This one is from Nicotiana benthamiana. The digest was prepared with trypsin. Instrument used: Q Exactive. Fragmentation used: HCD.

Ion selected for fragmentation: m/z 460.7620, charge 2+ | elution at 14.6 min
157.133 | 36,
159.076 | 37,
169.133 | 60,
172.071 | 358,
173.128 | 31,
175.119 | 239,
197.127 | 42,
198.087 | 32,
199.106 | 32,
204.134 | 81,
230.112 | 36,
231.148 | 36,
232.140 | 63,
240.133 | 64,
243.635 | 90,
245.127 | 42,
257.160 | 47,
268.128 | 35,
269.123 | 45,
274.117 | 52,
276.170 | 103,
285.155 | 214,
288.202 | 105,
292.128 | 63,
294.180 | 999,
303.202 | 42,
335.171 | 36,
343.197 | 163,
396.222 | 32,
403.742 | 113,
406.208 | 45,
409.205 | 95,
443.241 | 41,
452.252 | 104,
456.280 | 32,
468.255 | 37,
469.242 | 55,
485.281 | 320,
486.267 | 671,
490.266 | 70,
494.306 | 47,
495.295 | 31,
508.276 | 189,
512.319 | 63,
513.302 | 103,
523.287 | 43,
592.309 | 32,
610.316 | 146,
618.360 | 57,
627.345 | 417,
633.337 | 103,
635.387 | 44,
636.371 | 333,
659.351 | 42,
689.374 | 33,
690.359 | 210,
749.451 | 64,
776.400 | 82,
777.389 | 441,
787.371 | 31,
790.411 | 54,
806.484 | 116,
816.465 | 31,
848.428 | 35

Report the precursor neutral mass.
919.509 Da, where the mass equals 2 times (m/z − 1.00728).

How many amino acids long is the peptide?
Length: 8 residues.

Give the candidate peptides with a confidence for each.
NGIKVN(deam)FK [0.99]

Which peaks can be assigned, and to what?
172.071: b2 | 257.160: a3 | 268.128: b3-NH3 | 276.170: y2-H2O | 285.155: b3 | 294.180: y2 | 343.197: int. KVN(deam) | 396.222: b4-NH3 | 403.742: y7^2 | 409.205: y3 | 452.252: parent-NH3^2 | 456.280: int. IKVN(deam) | 490.266: y4-H2O | 494.306: b5-H2O | 495.295: b5-NH3 | 508.276: y4 | 512.319: b5 | 610.316: b6-NH3 | 627.345: b6 | 636.371: y5 | 749.451: y6 | 806.484: y7

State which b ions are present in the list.
b2, b3, b5 and b6.

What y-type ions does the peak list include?
y2, y3, y4, y5, y6 and y7.

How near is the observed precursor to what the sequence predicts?
Referenced to the computed m/z of 460.7636, the error is -3.5 ppm.